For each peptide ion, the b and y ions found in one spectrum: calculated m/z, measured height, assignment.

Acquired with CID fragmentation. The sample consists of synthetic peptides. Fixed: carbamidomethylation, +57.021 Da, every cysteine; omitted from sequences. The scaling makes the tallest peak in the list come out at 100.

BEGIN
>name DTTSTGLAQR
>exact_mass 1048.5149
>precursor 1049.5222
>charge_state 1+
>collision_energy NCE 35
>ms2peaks
{303.178, 1} y2+
{318.130, 1} b3+
{374.215, 1} y3+
{405.162, 1} b4+
{487.299, 1} y4+
{506.209, 1} b5+
{544.320, 2} y5+
{563.231, 1} b6+
{645.368, 2} y6+
{676.315, 1} b7+
{732.400, 3} y7+
{747.352, 1} b8+
{833.448, 3} y8+
{875.411, 1} b9+
{934.495, 100} y9+
END

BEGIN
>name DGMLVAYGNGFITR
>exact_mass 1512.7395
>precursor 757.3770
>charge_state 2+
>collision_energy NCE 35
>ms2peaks
{276.167, 7} y2+
{304.096, 11} b3+
{389.251, 12} y3+
{417.180, 18} b4+
{464.238, 1} y8++
{499.756, 1} y9++
{516.249, 25} b5+
{536.319, 8} y4+
{549.291, 1} y10++
{587.286, 24} b6+
{593.341, 13} y5+
{605.833, 7} y11++
{671.353, 2} y12++
{699.864, 2} y13++
{707.383, 14} y6+
{750.349, 2} b7+
{764.405, 56} y7+
{807.371, 9} b8+
{921.413, 8} b9+
{927.468, 54} y8+
{978.435, 5} b10+
{998.505, 100} y9+
{1097.574, 28} y10+
{1125.503, 9} b11+
{1210.658, 4} y11+
{1238.587, 12} b12+
{1339.635, 3} b13+
{1398.720, 1} y13+
END

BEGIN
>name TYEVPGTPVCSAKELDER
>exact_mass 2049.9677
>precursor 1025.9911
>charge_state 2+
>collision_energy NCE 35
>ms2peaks
{304.162, 35} y2+
{394.161, 43} b3+
{419.188, 3} y3+
{493.229, 19} b4+
{532.273, 16} y4+
{554.259, 6} y9++
{590.282, 6} b5+
{647.304, 5} b6+
{661.315, 18} y5+
{695.837, 3} b13++
{731.354, 16} y13++
{748.351, 27} b7+
{760.359, 8} b14++
{789.410, 17} y6+
{816.901, 13} b15++
{845.404, 8} b8+
{860.447, 12} y7+
{874.414, 6} b16++
{893.936, 14} y16++
{944.472, 20} b9+
{947.479, 18} y8+
{975.467, 4} y17++
{1104.503, 4} b10+
{1107.510, 24} y9+
{1206.578, 4} y10+
{1262.572, 3} b12+
{1303.631, 100} y11+
{1390.667, 4} b13+
{1404.679, 2} y12+
{1461.700, 10} y13+
{1519.710, 2} b14+
{1558.753, 95} y14+
{1632.794, 6} b15+
{1657.821, 3} y15+
{1747.821, 29} b16+
{1786.864, 1} y16+
{1876.863, 1} b17+
END

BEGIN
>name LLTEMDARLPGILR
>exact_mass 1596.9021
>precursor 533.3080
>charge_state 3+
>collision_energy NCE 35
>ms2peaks
{175.119, 1} y1+
{201.147, 1} y3++
{227.175, 7} b2+
{278.184, 2} y5++
{288.203, 1} y2+
{328.223, 1} b3+
{401.287, 1} y3+
{412.777, 1} y7++
{448.295, 32} y8++
{457.266, 2} b4+
{458.309, 4} y4+
{465.739, 3} b8++
{505.809, 5} y9++
{522.281, 8} b9++
{555.361, 6} y5+
{570.808, 1} b10++
{571.329, 7} y10++
{588.306, 1} b5+
{635.850, 7} y11++
{655.860, 1} b12++
{668.445, 2} y6+
{686.374, 100} y12++
{703.333, 3} b6+
{712.403, 1} b13++
{742.916, 5} y13++
{774.370, 1} b7+
{824.547, 2} y7+
{895.584, 1} y8+
{930.471, 1} b8+
{1043.555, 1} b9+
END

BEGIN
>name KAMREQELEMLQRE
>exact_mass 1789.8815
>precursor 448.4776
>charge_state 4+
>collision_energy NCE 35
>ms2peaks
{148.060, 6} y1+
{166.094, 1} b3++
{200.139, 1} b2+
{206.113, 1} b5+++
{216.614, 3} y3++
{244.144, 1} b4++
{273.156, 8} y4++
{291.813, 1} b7+++
{304.162, 5} y2+
{308.665, 1} b5++
{329.508, 1} b8+++
{331.180, 1} b3+
{338.676, 11} y5++
{372.695, 5} b6++
{403.197, 1} y6++
{416.202, 2} b10+++
{432.220, 47} y3+
{437.216, 15} b7++
{453.897, 3} b11+++
{459.739, 1} y7++
{487.281, 1} b4+
{487.577, 1} y11+++
{493.758, 12} b8++
{496.583, 2} b12+++
{531.257, 1} y12+++
{545.304, 17} y4+
{548.617, 6} b13+++
{558.279, 33} b9++
{588.290, 1} y9++
{616.324, 1} b5+
{623.800, 100} b10++
{676.345, 6} y5+
{680.342, 5} b11++
{730.862, 1} y11++
{796.382, 1} y12++
{805.387, 1} y6+
{873.425, 1} b7+
{918.471, 1} y7+
{1047.514, 1} y8+
{1115.551, 1} b9+
END

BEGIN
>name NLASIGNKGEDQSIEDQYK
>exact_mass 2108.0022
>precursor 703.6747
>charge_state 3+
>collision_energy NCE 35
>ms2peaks
{228.134, 10} b2+
{277.134, 1} y4++
{299.171, 11} b3+
{310.176, 2} y2+
{341.656, 1} y5++
{386.203, 4} b4+
{398.198, 1} y6++
{428.238, 1} b9++
{438.235, 2} y3+
{441.714, 1} y7++
{492.759, 2} b10++
{499.287, 4} b5+
{505.743, 2} y8++
{550.273, 3} b11++
{553.262, 7} y4+
{556.309, 1} b6+
{563.257, 2} y9++
{614.302, 9} b12++
{627.778, 1} y10++
{656.289, 1} y11++
{657.818, 14} b13++
{670.352, 1} b7+
{682.304, 23} y5+
{714.360, 2} b14++
{720.336, 1} y12++
{777.358, 7} y13++
{778.881, 7} b15++
{795.388, 13} y6+
{798.447, 3} b8+
{805.868, 53} y14++
{836.395, 2} b16++
{855.468, 1} b9+
{862.410, 19} y15++
{882.420, 13} y7+
{900.424, 4} b17++
{905.926, 65} y16++
{941.445, 100} y17++
{981.956, 5} b18++
{984.511, 4} b10+
{997.987, 1} y18++
{1010.479, 2} y8+
{1099.538, 2} b11+
{1125.506, 1} y9+
{1227.596, 1} b12+
{1311.570, 1} y11+
{1314.628, 1} b13+
{1427.713, 1} b14+
END

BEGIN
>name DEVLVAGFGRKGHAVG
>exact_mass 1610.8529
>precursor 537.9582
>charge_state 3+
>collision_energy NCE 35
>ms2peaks
{175.108, 1} y2+
{192.106, 1} y4++
{245.077, 23} b2+
{246.145, 2} y3+
{344.145, 14} b3+
{383.204, 1} y4+
{391.225, 2} y8++
{440.225, 7} y5+
{457.229, 8} b4+
{464.759, 2} y9++
{493.270, 14} y10++
{522.777, 2} b10++
{528.789, 25} y11++
{556.298, 2} b5+
{568.320, 1} y6+
{578.323, 29} y12++
{615.336, 1} b12++
{627.335, 2} b6+
{634.865, 60} y13++
{683.865, 2} b13++
{684.356, 100} b7+
{684.399, 100} y14++
{719.383, 5} b14++
{724.421, 1} y7+
{748.920, 1} y15++
{781.443, 1} y8+
{831.425, 1} b8+
{888.446, 1} b9+
{928.511, 1} y9+
{985.533, 1} y10+
{1044.547, 1} b10+
{1056.570, 1} y11+
{1155.638, 1} y12+
{1268.722, 1} y13+
END

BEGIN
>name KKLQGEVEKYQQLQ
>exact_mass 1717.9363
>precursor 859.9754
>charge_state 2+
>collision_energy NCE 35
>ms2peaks
{257.197, 1} b2+
{260.160, 1} y2+
{370.281, 3} b3+
{388.219, 1} y3+
{392.240, 1} b7++
{498.340, 4} b4+
{516.278, 2} y4+
{518.277, 1} y8++
{555.361, 1} b5+
{602.340, 1} b10++
{611.309, 1} y10++
{666.370, 3} b11++
{675.338, 1} y11++
{679.341, 2} y5+
{684.404, 5} b6+
{730.399, 20} b12++
{731.880, 1} y12++
{783.472, 8} b7+
{786.941, 100} b13++
{795.928, 14} y13++
{807.436, 10} y6+
{912.515, 10} b8+
{936.479, 6} y7+
{1035.547, 6} y8+
{1040.610, 9} b9+
{1164.589, 1} y9+
{1203.673, 8} b10+
{1221.611, 7} y10+
{1331.732, 10} b11+
{1349.670, 2} y11+
{1459.790, 3} b12+
{1462.754, 6} y12+
{1572.874, 1} b13+
{1590.849, 1} y13+
END